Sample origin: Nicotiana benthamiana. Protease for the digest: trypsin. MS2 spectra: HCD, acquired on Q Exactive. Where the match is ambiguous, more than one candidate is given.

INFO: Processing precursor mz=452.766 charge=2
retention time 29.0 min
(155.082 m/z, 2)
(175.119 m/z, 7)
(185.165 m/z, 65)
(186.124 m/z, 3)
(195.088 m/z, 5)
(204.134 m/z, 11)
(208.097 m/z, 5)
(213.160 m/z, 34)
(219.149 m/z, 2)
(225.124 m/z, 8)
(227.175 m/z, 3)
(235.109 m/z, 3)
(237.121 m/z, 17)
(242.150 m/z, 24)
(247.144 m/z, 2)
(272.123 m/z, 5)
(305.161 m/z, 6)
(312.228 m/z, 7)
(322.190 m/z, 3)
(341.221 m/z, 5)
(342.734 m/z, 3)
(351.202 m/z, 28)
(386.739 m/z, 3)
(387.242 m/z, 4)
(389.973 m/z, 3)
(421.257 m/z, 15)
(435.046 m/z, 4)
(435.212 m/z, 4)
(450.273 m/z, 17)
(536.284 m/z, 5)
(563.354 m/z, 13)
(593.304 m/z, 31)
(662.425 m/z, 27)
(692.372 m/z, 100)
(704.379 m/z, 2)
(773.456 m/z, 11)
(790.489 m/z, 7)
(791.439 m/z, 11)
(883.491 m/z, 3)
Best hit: LVVGDVFR
Conf.: 0.99
Share of listed intensity explained: 58% | Cleavages seen: 7 of 7 | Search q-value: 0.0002
Peak assignments: 692.37 (y6); 185.17 (a2); 213.16 (b2); 593.30 (y5); 421.26 (y3); 791.44 (y7); 175.12 (y1); 312.23 (b3); 305.16 (y2-NH3); 272.12 (internal-VGD); 536.28 (y4); 322.19 (y2); 219.15 (internal-VF-CO); 247.14 (internal-VF)